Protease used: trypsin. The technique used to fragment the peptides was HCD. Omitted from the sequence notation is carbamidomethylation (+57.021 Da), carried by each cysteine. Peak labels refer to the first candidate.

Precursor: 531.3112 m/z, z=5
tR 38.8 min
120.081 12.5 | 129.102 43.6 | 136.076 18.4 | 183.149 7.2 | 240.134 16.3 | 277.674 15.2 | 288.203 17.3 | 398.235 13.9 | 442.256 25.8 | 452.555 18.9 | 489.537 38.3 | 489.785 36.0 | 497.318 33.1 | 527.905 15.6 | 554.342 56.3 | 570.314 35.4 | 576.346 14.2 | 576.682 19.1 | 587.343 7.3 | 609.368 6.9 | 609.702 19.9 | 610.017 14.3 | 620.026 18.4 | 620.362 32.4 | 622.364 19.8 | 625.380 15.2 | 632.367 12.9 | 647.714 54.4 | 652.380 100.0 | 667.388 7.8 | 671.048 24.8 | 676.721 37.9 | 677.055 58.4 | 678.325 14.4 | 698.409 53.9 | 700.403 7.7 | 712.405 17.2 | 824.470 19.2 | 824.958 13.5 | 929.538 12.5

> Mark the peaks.
y4 497.318
y5 +G 554.342
y5^2 277.674
y6 +A 625.380
y7 +S 712.405
y15^2 824.470
y17^2 +PL 929.538
y17^3 620.026
y18^3 +P 652.380
b3 +RWV 442.256
b4 +Q 570.314
b5 +K 698.409
b6^2 +P 398.235
b14^3 576.346
b15^3 +V 609.368
b16^3 +D 647.714
b17^3 +S 676.721
b18^3 +A 700.403
y1-H2O 129.102
precursor-NH3^5 527.905
b14^3+i 576.682
y17^3+i 620.362
b17^3+i 677.055

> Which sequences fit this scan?
RWVQKPPLNIQRPLVDSAGPRPK
P(correct): 0.99